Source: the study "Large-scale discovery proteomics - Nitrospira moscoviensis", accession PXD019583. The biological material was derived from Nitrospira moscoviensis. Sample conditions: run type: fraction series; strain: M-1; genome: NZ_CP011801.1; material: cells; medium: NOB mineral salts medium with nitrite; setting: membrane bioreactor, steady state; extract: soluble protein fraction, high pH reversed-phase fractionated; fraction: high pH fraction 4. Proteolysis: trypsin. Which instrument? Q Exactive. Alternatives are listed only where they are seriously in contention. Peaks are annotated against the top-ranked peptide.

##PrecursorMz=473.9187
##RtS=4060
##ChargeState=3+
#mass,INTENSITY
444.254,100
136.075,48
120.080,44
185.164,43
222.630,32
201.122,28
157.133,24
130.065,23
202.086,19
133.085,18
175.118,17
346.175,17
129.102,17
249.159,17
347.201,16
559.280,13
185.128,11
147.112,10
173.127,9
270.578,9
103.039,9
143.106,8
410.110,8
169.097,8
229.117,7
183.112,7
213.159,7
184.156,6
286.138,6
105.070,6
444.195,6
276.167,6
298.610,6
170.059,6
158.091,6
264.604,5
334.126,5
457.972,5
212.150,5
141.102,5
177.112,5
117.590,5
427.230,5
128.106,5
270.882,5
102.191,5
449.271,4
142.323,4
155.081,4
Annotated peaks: 175.118 is y1; 276.167 is y2; 347.201 is y3; 444.254 is y4; 222.630 is y4²⁺; 559.280 is y5; 201.122 is b2; 158.091 is y1-NH3; 427.230 is y4-NH3; 183.112 is b2-H2O; 346.175 is b3-H2O; 173.127 is a2; 141.102 is internal PA-CO; 169.097 is internal PA; 185.164 is internal VL-CO; 213.159 is internal VL; 229.117 is internal LD; 286.138 is internal IGD; 136.075 is immonium Y
Best candidate: VTYIGDVLDPATR
How sure: 99%
Mods: none | Molecular formula: C63H102N16O21 | Monoisotopic mass: 1418.7405 Da | Error: -4.4 ppm | Share of listed intensity explained: 55% | Taxon: Nitrospira moscoviensis | Precursor neutral mass: 1418.734 Da | Order not fixed by the main ion series: V1-T2, Y3-L8